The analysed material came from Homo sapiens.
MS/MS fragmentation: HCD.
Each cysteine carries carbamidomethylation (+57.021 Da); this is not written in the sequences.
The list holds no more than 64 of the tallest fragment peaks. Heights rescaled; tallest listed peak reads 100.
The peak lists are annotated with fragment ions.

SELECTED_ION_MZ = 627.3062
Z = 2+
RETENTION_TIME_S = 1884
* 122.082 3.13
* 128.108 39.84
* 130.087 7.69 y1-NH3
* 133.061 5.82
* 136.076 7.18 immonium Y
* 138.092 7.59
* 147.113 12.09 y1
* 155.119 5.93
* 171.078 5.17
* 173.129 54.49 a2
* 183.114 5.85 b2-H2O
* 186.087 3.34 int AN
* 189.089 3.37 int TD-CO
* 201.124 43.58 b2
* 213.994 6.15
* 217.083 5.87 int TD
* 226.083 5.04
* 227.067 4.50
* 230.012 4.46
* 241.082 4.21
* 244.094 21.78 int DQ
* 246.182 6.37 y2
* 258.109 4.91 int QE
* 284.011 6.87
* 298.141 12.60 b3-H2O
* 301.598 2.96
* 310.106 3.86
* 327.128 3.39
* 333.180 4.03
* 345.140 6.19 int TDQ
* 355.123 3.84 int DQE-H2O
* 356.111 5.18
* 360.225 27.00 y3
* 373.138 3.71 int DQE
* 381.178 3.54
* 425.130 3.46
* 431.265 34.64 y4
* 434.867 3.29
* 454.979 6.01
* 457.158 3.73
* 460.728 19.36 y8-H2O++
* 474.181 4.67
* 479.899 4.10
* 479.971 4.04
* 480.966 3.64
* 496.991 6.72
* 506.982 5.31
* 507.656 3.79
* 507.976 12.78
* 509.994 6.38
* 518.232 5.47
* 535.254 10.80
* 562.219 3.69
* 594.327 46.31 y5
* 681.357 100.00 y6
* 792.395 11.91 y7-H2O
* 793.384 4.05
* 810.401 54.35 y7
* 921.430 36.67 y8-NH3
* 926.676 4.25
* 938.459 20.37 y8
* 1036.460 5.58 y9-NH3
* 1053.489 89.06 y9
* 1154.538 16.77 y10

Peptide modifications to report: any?
No reportable modification.

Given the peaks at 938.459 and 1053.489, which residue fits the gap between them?
Measured gap 115.030 versus residue mass 115.027: a match to aspartate (D).

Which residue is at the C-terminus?
That is lysine (K).

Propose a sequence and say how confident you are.
1. VTDQESYANVK (prob. 99%)

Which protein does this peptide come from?
Ras-related protein Rab-1B (RAB1B, Q9H0U4), residues 90 to 100; number of other genes with the same peptide: 1.

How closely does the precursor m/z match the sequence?
The m/z calculates to 627.3040, so the error is +3.4 ppm.

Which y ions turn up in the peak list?
y1, y2, y3, y4, y5, y6, y7, y8, y9 and y10.

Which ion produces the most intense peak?
You are looking at y6 at m/z 681.357, which corresponds to the last 6 residues (SYANVK), charge 1+.